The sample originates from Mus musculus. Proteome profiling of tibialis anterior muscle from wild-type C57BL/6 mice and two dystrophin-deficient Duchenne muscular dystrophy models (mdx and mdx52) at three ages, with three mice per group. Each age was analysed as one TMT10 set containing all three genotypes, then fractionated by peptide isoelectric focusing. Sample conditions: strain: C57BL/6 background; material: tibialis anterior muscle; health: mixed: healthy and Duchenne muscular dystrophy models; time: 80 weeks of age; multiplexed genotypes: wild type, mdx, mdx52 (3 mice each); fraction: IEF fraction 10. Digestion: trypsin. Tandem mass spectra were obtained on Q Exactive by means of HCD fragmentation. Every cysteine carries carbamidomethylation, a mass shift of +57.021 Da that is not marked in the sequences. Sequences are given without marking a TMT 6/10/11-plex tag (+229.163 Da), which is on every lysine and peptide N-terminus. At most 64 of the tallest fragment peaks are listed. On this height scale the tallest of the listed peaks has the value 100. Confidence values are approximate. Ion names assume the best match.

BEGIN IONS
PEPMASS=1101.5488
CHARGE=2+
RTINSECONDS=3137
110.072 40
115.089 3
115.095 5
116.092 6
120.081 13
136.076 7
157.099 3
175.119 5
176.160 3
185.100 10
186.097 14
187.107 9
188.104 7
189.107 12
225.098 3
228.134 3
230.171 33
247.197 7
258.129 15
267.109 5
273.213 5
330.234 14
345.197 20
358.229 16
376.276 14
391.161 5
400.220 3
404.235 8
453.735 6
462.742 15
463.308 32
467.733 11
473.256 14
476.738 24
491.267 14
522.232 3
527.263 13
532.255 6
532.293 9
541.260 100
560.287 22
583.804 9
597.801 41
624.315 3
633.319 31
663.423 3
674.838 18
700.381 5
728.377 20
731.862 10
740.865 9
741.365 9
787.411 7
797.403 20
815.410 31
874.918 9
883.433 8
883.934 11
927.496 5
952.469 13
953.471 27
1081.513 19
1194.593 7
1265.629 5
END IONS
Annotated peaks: 110.07 immonium H; 120.08 immonium F; 225.10 SH internal; 228.13 NL internal; 230.17 intact tag; 267.11 HE internal; 345.20 b1+; 391.16 GDFA internal; 400.22 IATN internal; 473.26 b2+; 522.23 PASHE internal; 532.29 a3+; 560.29 b3+; 597.80 b9++; 624.32 b10-H2O++; 633.32 b10++; 674.84 b11-H2O++; 700.38 a5+; 728.38 b5+; 731.86 b12-H2O++; 740.87 b12++; 741.37 b12++ 13C; 787.41 a6+; 797.40 b13++; 815.41 b6+; 874.92 b15-NH3++; 883.43 b15++; 883.93 b15++ 13C; 952.47 b7+; 1081.51 b8+; 1194.59 b9+; 1265.63 b10+
Possible peptides:
* DQSPASHEIATNLGDFAIS	very high, 99%
Elemental formula: C92[13C]4H149N24[15N]O34; Calculated mass: 2201.0803 Da; Matched intensity: 51%; Measured neutral mass: 2201.083 Da; Peptide ends: one end was not made by the enzyme; Order not shown by the fragments: P4-A5, T11-N12, G14-D15, F16-S19